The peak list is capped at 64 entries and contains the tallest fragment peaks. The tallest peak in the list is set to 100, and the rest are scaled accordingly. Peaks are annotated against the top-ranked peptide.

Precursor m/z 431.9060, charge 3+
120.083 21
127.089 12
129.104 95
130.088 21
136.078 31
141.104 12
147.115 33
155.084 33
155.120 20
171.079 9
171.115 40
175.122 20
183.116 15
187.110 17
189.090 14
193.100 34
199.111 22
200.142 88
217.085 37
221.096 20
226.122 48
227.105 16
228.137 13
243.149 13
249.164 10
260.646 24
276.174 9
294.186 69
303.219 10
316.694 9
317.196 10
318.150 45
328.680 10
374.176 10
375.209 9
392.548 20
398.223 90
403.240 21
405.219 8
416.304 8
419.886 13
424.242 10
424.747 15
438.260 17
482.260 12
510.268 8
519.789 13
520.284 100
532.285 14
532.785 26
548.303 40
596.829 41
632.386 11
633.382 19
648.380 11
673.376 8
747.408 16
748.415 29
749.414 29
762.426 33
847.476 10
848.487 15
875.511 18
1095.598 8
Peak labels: 147.115: y1+ | 294.186: y2+ | 520.284: y4+ | 260.646: y4++ | 648.380: y5+ | 762.426: y6+ | 875.511: y7+ | 438.260: y7++ | 519.789: y8++ | 1095.598: y9+ | 548.303: y9++ | 596.829: y10++ | 398.223: y10+++ | 199.111: b2+ | 532.285: b5+ | 129.104: y1-H2O+ | 130.088: y1-NH3+ | 276.174: y2-H2O+ | 405.219: y3-H2O+ | 171.115: a2+ | 228.137: a3+ | 318.150: int(PGY) | 374.176: int(PEF) | 673.376: int(PGYINK) | 120.083: immonium F | 136.078: immonium Y
Assignment: TPGYINKPEFK
Reliability: 99%
Chemical formula: C61H92N14O17; Explained intensity: 53%; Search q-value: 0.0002; Stretches of unproven order: P8-E9

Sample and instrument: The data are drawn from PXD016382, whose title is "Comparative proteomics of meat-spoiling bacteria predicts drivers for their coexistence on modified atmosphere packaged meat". Sample details: material: bacterial cells; medium: meat simulation medium; time: exponential growth phase. Digestion enzyme: trypsin. MS/MS on Q Exactive HF-X, fragmentation by HCD.